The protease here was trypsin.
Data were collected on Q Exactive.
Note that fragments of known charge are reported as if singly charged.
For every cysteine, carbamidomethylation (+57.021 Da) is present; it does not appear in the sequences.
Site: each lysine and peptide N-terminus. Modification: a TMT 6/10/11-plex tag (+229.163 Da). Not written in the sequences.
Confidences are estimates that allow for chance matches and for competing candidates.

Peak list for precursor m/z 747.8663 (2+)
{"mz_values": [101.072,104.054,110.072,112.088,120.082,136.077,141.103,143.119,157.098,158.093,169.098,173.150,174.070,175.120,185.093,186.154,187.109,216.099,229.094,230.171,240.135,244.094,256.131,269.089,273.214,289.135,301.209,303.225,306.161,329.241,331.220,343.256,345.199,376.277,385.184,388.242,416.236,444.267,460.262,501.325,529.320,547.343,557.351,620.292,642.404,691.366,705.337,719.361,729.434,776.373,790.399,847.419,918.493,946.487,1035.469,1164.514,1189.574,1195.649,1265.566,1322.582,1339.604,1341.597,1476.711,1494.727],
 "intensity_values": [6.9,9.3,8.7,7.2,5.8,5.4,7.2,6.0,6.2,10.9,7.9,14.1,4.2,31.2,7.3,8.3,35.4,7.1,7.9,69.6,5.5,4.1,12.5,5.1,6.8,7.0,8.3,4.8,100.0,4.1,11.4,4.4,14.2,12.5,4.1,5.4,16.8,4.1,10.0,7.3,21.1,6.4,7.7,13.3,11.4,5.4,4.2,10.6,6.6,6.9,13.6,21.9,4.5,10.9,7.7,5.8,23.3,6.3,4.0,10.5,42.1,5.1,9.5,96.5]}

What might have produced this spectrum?
TECVAGVQDMR
Estimated confidence: confident, 99%
Also possible: -

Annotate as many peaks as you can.
101.072 is imm. Q | 104.054 is imm. M | 112.088 is imm. R-NH3 | 158.093 is y1-NH3 | 175.120 is y1 | 230.171 is whole tag | 289.135 is y2-NH3 | 303.225 is a1 | 306.161 is y2 | 331.220 is b1 | 460.262 is b2 | 620.292 is b3 | 691.366 is a4 | 705.337 is y6 | 719.361 is b4 | 776.373 is y7 | 790.399 is b5 | 847.419 is b6 | 918.493 is a7 | 946.487 is b7 | 1035.469 is y9 | 1164.514 is y10 | 1189.574 is b9 | 1494.727 is prec

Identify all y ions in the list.
y1, y2, y6, y7, y9 and y10.

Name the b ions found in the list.
b1, b2, b3, b4, b5, b6, b7 and b9.

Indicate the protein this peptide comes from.
GTP cyclohydrolase (H16_B1597, Q0K0U2), residues 315 to 325.

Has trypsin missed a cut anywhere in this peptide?
Missed cleavages: none.